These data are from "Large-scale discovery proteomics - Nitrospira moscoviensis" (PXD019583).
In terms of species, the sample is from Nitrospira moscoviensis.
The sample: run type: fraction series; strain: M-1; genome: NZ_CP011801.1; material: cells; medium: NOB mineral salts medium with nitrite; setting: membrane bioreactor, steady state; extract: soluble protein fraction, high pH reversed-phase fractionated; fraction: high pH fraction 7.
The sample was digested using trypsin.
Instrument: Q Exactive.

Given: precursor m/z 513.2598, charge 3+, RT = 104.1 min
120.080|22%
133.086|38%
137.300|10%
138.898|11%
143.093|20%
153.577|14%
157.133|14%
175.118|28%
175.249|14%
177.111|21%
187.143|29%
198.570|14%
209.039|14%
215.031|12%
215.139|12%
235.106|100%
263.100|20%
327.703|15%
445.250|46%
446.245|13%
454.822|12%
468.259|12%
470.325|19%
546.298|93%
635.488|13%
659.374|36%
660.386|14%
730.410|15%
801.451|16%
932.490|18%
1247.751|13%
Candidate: DFETIMAALTGNVR
ID confidence: 99%
Mods: none
Calculated mass: 1536.7606 Da
Cleavages seen: 8 of 13
Measured neutral mass: 1536.758 Da
Peak assignments:
120.080|22% <Imm-F>
133.086|38% <none>
137.300|10% <none>
138.898|11% <none>
143.093|20% <none>
153.577|14% <none>
157.133|14% <none>
175.118|28% <y1>
175.249|14% <none>
177.111|21% <none>
187.143|29% <int TI-CO>
198.570|14% <none>
209.039|14% <none>
215.031|12% <none>
215.139|12% <int TI>
235.106|100% <a2>
263.100|20% <b2>
327.703|15% <none>
445.250|46% <y4>
446.245|13% <none>
454.822|12% <none>
468.259|12% <none>
470.325|19% <none>
546.298|93% <y5>
635.488|13% <none>
659.374|36% <y6>
660.386|14% <none>
730.410|15% <y7>
801.451|16% <y8>
932.490|18% <y9>
1247.751|13% <none>